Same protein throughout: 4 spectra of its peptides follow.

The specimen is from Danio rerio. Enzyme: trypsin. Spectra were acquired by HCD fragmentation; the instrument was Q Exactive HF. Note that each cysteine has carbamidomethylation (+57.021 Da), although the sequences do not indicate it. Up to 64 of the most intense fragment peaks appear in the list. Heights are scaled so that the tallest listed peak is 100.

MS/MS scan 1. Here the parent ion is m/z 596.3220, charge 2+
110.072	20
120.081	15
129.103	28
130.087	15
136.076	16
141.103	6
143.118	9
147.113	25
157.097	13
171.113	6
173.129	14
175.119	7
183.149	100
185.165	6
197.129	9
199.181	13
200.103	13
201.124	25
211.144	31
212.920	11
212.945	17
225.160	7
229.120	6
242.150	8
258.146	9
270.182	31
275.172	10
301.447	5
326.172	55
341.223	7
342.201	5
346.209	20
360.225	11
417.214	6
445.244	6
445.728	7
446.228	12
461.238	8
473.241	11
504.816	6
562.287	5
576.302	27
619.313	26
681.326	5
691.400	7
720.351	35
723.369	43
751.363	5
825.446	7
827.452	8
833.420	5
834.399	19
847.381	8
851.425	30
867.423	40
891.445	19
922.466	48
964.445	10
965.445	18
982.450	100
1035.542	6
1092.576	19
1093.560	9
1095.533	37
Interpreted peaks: 922.466 (y8), 723.369 (y6), 270.182 (b3), 851.425 (y7), 129.103 (a2), 576.302 (y5), 147.113 (y1), 834.399 (y7-NH3), 1092.576 (y10), 120.081 (immonium F), 130.087 (y1-NH3), 157.097 (b2), 360.225 (y3), 242.150 (GLA internal), 341.223 (b4), 1035.542 (y9), 417.214 (y7-H2O²⁺), 833.420 (y7-H2O)
Potential peptides:
  VGLAQFSENVK (confidence 99%)

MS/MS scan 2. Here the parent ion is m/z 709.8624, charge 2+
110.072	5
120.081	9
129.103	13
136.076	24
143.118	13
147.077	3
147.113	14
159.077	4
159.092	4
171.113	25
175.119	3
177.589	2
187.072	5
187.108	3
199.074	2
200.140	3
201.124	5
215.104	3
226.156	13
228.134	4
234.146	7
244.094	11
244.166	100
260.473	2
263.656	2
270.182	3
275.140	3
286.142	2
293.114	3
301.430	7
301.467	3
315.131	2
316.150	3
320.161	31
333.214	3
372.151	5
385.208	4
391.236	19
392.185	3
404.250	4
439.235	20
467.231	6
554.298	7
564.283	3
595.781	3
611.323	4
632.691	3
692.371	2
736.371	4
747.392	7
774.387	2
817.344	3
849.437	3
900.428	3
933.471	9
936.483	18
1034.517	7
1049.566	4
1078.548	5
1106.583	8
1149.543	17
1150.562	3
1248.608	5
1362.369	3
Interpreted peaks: 171.113 (b2), 1149.543 (y10), 147.113 (y1), 129.103 (y1-H2O), 143.118 (a2), 933.471 (y8), 234.146 (y2), 747.392 (y7), 1034.517 (y9), 1248.608 (y11), 159.092 (immonium W), 404.250 (y4), 385.208 (b4), 316.150 (VDT internal), 333.214 (y3), 270.182 (b3), 286.142 (AVD internal)
Potential peptides:
  VAVDTWEDVAVSK (confidence 99%)

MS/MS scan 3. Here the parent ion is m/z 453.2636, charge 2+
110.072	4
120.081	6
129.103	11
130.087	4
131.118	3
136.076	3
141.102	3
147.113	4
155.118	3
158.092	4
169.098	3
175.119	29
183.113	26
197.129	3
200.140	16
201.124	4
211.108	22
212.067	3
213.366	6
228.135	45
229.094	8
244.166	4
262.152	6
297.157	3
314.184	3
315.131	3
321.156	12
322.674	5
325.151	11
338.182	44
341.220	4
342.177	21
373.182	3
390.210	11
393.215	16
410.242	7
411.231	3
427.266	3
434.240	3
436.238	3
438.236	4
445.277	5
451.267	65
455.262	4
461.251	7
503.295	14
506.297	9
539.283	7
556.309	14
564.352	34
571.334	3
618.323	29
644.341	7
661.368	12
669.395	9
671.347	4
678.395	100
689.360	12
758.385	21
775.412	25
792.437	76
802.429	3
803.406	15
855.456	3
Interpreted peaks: 678.395 (y5), 792.437 (y6), 451.267 (y3), 228.135 (b2), 338.182 (y2), 564.352 (y4), 175.119 (y1), 775.412 (y6-NH3), 211.108 (b2-NH3), 342.177 (b3), 200.140 (a2), 661.368 (y5-NH3), 321.156 (y2-NH3), 325.151 (b3-NH3), 229.094 (NN internal), 455.262 (b4), 438.236 (b4-NH3), 158.092 (y1-NH3), 341.220 (NLI internal), 427.266 (a4), 136.076 (immonium Y), 434.240 (y3-NH3), 314.184 (a3)
Potential peptides:
  LNNLIYR (confidence 99%)

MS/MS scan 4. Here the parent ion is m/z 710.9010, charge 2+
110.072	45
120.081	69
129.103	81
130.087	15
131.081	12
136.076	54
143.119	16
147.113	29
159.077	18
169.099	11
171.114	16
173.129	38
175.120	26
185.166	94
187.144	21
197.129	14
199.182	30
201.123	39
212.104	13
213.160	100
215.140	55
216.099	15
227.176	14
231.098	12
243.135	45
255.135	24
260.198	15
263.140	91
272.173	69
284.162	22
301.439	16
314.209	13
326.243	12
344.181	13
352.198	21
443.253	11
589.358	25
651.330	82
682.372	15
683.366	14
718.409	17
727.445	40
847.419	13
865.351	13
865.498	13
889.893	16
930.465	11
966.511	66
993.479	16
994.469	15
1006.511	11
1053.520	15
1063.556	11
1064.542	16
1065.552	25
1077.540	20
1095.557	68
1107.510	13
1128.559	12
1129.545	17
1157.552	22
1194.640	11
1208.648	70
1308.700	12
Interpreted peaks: 213.160 (b2), 185.166 (a2), 129.103 (y1-H2O), 1208.648 (y10), 120.081 (immonium F), 1095.557 (y9), 966.511 (y8), 147.113 (y1), 589.358 (y5), 1077.540 (y9-H2O), 718.409 (y6), 130.087 (y1-NH3), 260.198 (y2), 344.181 (IET internal), 326.243 (b3), 443.253 (SLEL internal)
Potential peptides:
  VLIETFESLELK (confidence 99%)

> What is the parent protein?
Collagen alpha-6(VI) chain isoform X1 (LOC100535278, A0AC58H351).